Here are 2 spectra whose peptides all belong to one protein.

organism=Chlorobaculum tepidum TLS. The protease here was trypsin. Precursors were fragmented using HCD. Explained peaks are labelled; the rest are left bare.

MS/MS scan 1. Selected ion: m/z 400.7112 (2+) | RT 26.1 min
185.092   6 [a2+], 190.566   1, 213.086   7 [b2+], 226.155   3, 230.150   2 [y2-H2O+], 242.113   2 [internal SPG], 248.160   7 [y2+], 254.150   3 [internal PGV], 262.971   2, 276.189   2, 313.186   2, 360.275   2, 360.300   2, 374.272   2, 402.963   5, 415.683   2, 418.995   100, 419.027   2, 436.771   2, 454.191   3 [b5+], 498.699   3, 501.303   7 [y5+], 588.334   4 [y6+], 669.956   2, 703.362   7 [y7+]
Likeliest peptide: PDSPGVTK
P(correct): 0.99

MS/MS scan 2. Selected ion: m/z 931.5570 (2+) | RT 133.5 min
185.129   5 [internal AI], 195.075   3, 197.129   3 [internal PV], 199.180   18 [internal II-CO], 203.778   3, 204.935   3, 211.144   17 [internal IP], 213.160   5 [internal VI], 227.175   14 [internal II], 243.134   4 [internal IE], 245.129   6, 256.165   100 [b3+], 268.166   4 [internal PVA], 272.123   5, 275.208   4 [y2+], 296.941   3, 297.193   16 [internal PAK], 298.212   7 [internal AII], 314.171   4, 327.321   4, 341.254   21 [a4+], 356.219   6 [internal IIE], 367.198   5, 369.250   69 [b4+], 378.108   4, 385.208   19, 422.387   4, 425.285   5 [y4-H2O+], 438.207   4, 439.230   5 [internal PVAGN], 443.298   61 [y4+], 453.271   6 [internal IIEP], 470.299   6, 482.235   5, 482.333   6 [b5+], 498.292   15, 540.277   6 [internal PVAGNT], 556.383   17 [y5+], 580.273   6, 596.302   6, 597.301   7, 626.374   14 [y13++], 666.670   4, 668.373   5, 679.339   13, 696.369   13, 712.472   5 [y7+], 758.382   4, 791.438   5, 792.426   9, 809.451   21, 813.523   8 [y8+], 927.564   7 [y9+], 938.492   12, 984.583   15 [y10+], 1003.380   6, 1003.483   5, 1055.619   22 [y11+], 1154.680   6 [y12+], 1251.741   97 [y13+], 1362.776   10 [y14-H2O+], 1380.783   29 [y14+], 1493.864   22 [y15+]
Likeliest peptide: AAIIIEPVAGNTGVIPAKK
P(correct): 0.99

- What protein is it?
  Glutamate-1-semialdehyde 2,1-aminomutase (hemL, Q8KAQ7).

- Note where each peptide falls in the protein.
  PDSPGVTK (167-174), AAIIIEPVAGNTGVIPAKK (203-221).

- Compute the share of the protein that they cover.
  Of the 431 residues in the protein, the peptides cover 27, or 6%.